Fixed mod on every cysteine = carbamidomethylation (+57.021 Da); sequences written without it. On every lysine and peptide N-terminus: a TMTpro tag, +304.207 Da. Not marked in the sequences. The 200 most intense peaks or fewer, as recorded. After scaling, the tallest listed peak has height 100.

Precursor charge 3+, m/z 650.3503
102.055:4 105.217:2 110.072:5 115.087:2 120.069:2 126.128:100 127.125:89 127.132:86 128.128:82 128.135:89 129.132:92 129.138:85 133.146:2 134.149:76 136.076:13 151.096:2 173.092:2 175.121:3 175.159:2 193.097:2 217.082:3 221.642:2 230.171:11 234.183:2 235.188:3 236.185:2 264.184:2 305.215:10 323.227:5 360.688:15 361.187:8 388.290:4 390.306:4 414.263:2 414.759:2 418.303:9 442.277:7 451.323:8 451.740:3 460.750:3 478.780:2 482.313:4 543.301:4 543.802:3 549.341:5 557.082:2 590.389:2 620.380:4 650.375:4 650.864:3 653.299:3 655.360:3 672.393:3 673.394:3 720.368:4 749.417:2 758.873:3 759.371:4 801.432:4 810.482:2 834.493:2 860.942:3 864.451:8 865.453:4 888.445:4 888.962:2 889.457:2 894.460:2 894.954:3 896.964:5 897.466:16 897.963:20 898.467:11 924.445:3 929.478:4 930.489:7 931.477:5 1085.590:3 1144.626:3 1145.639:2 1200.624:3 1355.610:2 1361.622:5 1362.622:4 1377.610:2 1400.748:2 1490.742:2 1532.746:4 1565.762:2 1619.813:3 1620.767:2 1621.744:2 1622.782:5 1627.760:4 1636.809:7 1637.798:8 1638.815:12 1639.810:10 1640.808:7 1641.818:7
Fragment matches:
mz,ion
451.323,y1
414.263,y4^2
478.780,y5^2
1085.590,y6
543.301,y6^2
1200.624,y7
418.303,b1
549.341,b2
620.380,b3
749.417,b4
864.451,b5
590.389,y2-NH3
810.482,y4-NH3
390.306,a1
102.055,immonium E
136.076,immonium Y
305.215,whole tag
126.128,reporter
127.125,reporter
127.132,reporter
128.128,reporter
128.135,reporter
129.132,reporter
129.138,reporter
133.146,reporter
134.149,reporter
543.802,y6^2+i
865.453,b5+i
Leading candidate: LMAEDEEGYRK (almost certain)
Modified residues: only the fixed ones | Molecular formula: C72[13C]14H139N17[15N]4O27S | Cleavages seen: 8 of 10 | Observed mass: 1948.029 Da | Residues the ladder does not order: G8-R10

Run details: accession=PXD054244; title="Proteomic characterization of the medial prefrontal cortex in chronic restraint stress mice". Sample: Mus musculus. Recorded for this sample: material: medial prefrontal cortex. Proteolysis: trypsin. Which instrument? Orbitrap Fusion Lumos.